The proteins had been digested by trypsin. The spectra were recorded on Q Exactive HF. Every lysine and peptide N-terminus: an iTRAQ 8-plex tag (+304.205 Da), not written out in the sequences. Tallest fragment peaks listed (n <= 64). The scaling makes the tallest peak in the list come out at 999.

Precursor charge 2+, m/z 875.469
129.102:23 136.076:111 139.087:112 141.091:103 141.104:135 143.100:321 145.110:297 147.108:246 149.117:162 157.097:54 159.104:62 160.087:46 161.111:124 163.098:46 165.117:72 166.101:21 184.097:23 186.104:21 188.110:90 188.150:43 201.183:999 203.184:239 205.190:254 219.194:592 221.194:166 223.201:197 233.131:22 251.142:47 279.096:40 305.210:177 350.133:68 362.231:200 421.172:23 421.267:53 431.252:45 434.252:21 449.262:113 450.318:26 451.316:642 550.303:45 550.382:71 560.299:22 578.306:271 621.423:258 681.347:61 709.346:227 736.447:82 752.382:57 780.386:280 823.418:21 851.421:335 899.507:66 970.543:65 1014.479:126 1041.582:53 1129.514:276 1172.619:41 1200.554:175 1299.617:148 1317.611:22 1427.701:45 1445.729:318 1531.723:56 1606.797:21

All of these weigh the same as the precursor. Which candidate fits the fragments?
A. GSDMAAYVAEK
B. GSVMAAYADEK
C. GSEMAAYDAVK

Option: C; peptide: GSEMAAYDAVK.

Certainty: 0.99
Fragment assignments: y1+ 451.316, y2+ 550.382, y3+ 621.423, y4+ 736.447, y5+ 899.507, y6+ 970.543, y7+ 1041.582, y8+ 1172.619, b1+ 362.231, b2+ 449.262, b3+ 578.306, b4+ 709.346, b5+ 780.386, b6+ 851.421, b7+ 1014.479, b8+ 1129.514, b9+ 1200.554, b10+ 1299.617, b2-H2O+ 431.252, b3-H2O+ 560.299, a2+ 421.267, a3+ 550.303, a4+ 681.347, a5+ 752.382, internal YD 279.096, internal AYD 350.133, internal AAYD 421.172, imm(Y) 136.076, whole tag 305.210